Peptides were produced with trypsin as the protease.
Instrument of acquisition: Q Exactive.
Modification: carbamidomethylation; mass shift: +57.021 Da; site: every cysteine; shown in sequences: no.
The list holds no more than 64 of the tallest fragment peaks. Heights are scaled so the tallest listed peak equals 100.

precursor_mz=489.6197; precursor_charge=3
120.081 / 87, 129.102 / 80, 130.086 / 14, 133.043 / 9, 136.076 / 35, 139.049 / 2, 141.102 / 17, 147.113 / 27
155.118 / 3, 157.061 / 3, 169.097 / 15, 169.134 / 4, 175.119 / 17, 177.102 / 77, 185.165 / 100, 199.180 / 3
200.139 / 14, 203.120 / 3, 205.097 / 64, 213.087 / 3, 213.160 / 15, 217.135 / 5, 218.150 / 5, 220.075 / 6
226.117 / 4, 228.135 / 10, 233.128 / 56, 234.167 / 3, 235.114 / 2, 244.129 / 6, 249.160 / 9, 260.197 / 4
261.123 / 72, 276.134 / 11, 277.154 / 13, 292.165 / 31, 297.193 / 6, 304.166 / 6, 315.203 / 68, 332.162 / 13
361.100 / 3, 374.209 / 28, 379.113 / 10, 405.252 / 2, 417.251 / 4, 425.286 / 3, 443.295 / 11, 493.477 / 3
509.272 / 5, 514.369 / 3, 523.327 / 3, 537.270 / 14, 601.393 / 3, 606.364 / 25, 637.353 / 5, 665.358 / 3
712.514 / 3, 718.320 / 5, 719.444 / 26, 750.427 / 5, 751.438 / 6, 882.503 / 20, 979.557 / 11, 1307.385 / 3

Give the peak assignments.
y1 +K = 147.113, y2 +A = 218.150, y3 +P = 315.203, y4 +K = 443.295, y5 +Y = 606.364, y6 +I = 719.444, y7 +Y = 882.503, y8 +P = 979.557, b2 +LV = 213.160, b4 +GF = 417.251, y1-H2O = 129.102, y1-NH3 = 130.086, y2-H2O = 200.139, y3-H2O = 297.193, y4-H2O = 425.286, a2 = 185.165, GFA internal = 276.134, VGF internal = 304.166, APY internal = 332.162, PYI internal = 374.209, IYK internal = 405.252, PYIY internal = 537.270, immonium F = 120.081, immonium Y = 136.076

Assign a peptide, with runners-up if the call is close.
LVGFAPYIYKPAK (99%)

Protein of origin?
Permease domain protein (TDE_1515, Q73MJ3), residues 84 to 96.

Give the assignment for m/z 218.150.
The peak at m/z 218.150 belongs to y2, i.e. the last 2 residues (AK), charge 1+.

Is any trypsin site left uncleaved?
Zero.